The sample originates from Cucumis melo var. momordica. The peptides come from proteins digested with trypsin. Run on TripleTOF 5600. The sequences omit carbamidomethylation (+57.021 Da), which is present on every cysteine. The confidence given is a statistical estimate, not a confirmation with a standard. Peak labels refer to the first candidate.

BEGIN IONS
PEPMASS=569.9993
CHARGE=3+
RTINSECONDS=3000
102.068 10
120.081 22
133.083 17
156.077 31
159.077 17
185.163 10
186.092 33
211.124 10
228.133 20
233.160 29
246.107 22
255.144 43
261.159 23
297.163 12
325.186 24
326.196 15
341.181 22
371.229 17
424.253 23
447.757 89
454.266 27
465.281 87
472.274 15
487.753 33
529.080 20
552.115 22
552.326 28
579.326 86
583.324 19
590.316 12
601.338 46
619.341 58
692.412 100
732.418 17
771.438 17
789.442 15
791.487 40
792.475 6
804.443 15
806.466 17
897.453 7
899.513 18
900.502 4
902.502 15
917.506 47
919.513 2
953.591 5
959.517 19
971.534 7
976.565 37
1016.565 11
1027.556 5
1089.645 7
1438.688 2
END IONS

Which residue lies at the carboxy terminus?
H = histidine.

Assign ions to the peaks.
156.077: y1+; 255.144: y2+; 465.281: y4+; 579.326: y5+; 692.412: y6+; 791.487: y7+; 976.565: y9+; 1089.645: y10+; 159.077: b2+; 246.107: b3+; 472.274: b5+; 619.341: b6+; 732.418: b7+; 789.442: b8+; 917.506: b9+; 1016.565: b10+; 902.502: y8-NH3+; 959.517: y9-NH3+; 341.181: b4-H2O+; 454.266: b5-H2O+; 601.338: b6-H2O+; 771.438: b8-H2O+; 899.513: b9-H2O+; 228.133: internal QV; 261.159: internal LF; 325.186: internal LNP; 371.229: internal GSLL; 424.253: internal VLNP; 120.081: Imm-F

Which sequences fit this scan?
TGSLLFIGQVLNPLVH
Estimated confidence: 0.99
Alternative assignments: n/a

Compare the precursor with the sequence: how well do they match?
Error +2.4 ppm vs. calculated m/z 569.9979.

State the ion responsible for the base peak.
Identity of m/z 692.412: y6+ - the last 6 residues (LNPLVH), charge 1+.

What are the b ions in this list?
b2, b3, b5, b6, b7, b8, b9 and b10.